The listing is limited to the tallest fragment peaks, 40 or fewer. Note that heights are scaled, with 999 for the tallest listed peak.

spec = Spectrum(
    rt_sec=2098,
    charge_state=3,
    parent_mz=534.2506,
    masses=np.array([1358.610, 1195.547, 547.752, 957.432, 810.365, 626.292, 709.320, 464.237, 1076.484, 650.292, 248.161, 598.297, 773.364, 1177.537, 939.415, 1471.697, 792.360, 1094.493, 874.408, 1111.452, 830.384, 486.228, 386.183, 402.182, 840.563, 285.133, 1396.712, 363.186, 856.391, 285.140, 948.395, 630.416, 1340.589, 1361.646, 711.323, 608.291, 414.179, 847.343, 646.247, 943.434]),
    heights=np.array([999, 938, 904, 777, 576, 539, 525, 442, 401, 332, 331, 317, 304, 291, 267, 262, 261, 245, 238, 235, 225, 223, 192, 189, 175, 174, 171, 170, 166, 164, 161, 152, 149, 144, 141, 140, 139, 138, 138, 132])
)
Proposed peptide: EIYTHFTC[Propionamide]ATDTK
Posterior probability: 0.99
Chemical formula: C70H105N17O24S | Mass error: +3.8 ppm | Cleavages seen: 10 of 12 | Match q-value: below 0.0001 | Measured neutral mass: 1599.730 Da | Stretches of unproven order: C8-A9, T12-K13
Ion assignments: [(248.161, "y2"), (363.186, "y3"), (464.237, "y4"), (709.320, "y6"), (810.365, "y7"), (957.432, "y8"), (1094.493, "y9"), (547.752, "y9++"), (1195.547, "y10"), (1358.610, "y11"), (1471.697, "y12"), (792.360, "y7-H2O"), (939.415, "y8-H2O"), (1076.484, "y9-H2O"), (1177.537, "y10-H2O"), (1340.589, "y11-H2O"), (626.292, "b5-H2O"), (773.364, "b6-H2O"), (874.408, "b7-H2O"), (386.183, "int. THF")]

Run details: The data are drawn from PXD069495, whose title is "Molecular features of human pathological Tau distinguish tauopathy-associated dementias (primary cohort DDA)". Sample: Homo sapiens. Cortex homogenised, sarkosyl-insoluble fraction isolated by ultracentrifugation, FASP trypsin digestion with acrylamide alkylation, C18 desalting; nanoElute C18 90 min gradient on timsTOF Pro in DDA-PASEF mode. Recorded for this sample: material: cerebral cortex; clinical group: chronic traumatic encephalopathy; extract: sarkosyl-insoluble fraction. The proteins had been digested by trypsin. Which instrument? timsTOF Pro.